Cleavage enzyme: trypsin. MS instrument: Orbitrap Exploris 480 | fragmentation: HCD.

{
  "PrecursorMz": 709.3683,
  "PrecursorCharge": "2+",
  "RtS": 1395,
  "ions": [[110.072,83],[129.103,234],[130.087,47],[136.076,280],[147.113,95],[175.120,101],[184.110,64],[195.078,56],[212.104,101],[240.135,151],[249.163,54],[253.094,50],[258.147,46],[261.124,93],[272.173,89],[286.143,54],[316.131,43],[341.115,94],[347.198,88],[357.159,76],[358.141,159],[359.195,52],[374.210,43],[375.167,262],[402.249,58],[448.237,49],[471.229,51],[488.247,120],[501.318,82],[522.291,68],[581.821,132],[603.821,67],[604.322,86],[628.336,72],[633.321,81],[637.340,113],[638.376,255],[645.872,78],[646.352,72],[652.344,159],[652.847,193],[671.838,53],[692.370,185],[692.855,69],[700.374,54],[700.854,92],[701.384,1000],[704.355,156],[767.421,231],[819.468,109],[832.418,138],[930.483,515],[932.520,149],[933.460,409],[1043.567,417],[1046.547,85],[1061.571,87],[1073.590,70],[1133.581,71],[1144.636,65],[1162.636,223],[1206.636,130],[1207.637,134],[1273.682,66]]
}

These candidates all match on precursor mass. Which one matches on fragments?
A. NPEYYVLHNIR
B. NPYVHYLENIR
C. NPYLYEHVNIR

C, NPYLYEHVNIR.

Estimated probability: 99%
Peaks accounted for:
imm. H	110.072
imm. Y	136.076
y(1)	175.120
a(2)	184.110
b(2)-17	195.078
b(2)	212.104
b(3)-18	357.159
b(3)-17	358.141
int(PYL)	374.210
b(3)	375.167
y(3)	402.249
b(4)-17	471.229
b(4)	488.247
y(4)	501.318
y(8)^2	522.291
y(9)^2	603.821
y(9)^2 M+1	604.322
y(5)	638.376
y(10)^2	652.344
y(10)^2 M+1	652.847
prec-17^2	700.854
y(6)	767.421
y(7)	930.483
y(8)	1043.567
y(9)	1206.636
y(9) M+1	1207.637